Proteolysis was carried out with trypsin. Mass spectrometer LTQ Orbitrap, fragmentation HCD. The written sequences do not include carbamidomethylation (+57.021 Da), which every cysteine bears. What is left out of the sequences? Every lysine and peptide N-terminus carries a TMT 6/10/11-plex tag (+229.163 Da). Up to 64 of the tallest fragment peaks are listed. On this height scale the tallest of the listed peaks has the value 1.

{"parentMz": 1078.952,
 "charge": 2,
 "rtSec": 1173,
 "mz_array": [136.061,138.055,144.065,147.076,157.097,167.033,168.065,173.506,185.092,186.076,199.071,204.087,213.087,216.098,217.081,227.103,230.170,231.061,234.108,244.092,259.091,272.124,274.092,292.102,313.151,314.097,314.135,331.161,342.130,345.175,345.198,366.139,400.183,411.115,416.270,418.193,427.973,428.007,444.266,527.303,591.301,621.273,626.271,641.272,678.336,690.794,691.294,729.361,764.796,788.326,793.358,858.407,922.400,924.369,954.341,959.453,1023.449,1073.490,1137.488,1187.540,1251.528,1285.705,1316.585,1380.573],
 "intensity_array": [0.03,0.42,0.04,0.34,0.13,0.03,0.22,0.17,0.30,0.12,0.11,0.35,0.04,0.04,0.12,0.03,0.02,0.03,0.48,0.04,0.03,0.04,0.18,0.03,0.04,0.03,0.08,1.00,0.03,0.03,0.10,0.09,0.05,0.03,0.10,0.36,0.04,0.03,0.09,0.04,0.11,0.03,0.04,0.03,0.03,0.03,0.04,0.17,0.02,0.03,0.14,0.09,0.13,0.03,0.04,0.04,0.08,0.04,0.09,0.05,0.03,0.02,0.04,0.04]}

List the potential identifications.
DVM(ox)SDETNNEETESPSQ
Estimated probability: 99%

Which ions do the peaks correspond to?
331.161 y3 | 234.108 y2 | 418.193 y4 | 147.076 y1 | 185.092 int(SP) | 729.361 b5-CH4SO | 793.358 b5 | 157.097 int(SP-CO) | 922.400 b6 | 217.081 y2-NH3 | 591.301 b3 | 345.198 b1 | 416.270 a2 | 1137.488 b8 | 444.266 b2 | 858.407 b6-CH4SO | 1023.449 b7 | 314.135 y3-NH3 | 400.183 y4-H2O | 1187.540 b9-CH4SO | 1073.490 b8-CH4SO | 1316.585 b10-CH4SO | 244.092 int(NE) | 527.303 b3-CH4SO | 959.453 b7-CH4SO | 272.124 int(SPS) | 1380.573 b10 | 313.151 y3-H2O | 216.098 y2-H2O | 1251.528 b9 | 259.091 int(EE) | 678.336 b4 | 230.170 tag ion